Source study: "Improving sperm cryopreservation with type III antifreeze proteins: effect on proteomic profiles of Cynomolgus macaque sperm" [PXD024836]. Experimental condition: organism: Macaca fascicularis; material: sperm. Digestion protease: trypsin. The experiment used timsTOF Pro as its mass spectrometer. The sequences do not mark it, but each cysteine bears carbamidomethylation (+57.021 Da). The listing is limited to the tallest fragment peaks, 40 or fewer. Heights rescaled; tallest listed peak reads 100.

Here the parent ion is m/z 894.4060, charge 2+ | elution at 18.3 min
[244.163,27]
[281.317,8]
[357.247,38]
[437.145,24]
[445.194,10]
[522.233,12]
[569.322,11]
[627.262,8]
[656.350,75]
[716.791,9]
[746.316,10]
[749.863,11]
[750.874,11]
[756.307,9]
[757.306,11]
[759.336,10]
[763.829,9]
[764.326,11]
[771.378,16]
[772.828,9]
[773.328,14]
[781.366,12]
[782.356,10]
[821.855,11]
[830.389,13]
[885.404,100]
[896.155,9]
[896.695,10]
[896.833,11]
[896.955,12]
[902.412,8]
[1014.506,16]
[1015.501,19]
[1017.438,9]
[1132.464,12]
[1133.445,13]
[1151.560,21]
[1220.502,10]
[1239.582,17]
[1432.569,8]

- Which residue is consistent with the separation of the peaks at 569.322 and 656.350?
  Gap: 87.028 | Match: serine (S) | Residue mass: 87.032

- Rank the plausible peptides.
  ECFLSHKDDSPDLPK
Estimated confidence: 0.99
Not ruled out: none found

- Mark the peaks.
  {"244.163": "y2", "357.247": "y3", "569.322": "y5", "656.350": "y6", "771.378": "y7", "1014.506": "y9", "1151.560": "y10", "437.145": "b3", "902.412": "b7", "1017.438": "b8", "1132.464": "b9", "772.828": "b13^2+", "756.307": "b6-H2O", "763.829": "b13-H2O^2+", "764.326": "b13-NH3^2+", "885.404": "p-H2O^2+", "773.328": "b13^2+ isotope", "1015.501": "y9 isotope"}